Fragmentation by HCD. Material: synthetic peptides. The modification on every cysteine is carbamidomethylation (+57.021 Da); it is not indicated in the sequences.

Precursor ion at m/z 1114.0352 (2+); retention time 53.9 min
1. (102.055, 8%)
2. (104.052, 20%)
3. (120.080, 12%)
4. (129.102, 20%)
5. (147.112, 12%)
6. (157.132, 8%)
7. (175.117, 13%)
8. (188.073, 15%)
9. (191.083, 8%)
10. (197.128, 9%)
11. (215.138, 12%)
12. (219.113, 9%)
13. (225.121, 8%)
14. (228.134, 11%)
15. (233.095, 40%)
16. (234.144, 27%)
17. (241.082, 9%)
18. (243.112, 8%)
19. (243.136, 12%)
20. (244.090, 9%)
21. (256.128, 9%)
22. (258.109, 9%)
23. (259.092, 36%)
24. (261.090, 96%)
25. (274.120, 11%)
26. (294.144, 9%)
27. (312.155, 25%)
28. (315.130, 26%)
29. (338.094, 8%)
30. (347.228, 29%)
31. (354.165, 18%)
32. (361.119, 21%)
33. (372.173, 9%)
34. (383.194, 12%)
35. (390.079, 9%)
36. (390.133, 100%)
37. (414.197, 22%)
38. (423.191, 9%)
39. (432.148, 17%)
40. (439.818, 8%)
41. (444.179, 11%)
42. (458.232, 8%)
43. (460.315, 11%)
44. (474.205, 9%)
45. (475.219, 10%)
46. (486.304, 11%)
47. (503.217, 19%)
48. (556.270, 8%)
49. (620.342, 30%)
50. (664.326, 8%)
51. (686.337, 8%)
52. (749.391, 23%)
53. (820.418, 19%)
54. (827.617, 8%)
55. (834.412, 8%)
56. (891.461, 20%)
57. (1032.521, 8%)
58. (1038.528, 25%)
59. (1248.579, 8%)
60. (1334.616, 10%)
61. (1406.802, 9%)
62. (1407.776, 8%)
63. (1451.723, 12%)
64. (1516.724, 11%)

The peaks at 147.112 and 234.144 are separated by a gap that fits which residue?
Taking the difference yields 87.032, in agreement with serine (S), residue mass 87.032.

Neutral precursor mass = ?
The value is 2226.056 Da, the product of (m/z − 1.00728) and 2.

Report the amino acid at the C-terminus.
K = lysine.

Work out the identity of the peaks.
y1+ +K (147.112), y2+ +S (234.144), y3+ +L (347.228), y4+ +I (460.315), y5+ +C (620.342), y6+ +E (749.391), y7+ +A (820.418), y8+ +A (891.461), y9+ +F (1038.528), y13+ (1451.723), b2+ +ME (261.090), b3+ +E (390.133), b4+ +L (503.217), y1-H2O+ (129.102), a2+ (233.095), a4+ (475.219), internal-EL-CO (215.138), internal-FA (219.113), internal-EL-H2O (225.121), internal-QV (228.134), internal-EE-H2O (241.082), internal-EL (243.136), internal-EQ (258.109), internal-EE (259.092), internal-CI (274.120), internal-GEQ (315.130), internal-AEC (361.119), internal-VGEQ (414.197), internal-AECI (474.205), immonium E (102.055), immonium M (104.052), immonium F (120.080)

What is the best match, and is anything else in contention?
MEELSSVGEQVFAAECILSK [99%]

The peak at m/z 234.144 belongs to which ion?
The peak at m/z 234.144 belongs to y2+, i.e. the last 2 residues (SK), charge 1+.

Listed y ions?
y1, y2, y3, y4, y5, y6, y7, y8, y9 and y13.

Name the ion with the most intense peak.
The peak at m/z 390.133 is assigned to b3+, which represents the first 3 residues (MEE), charge 1+.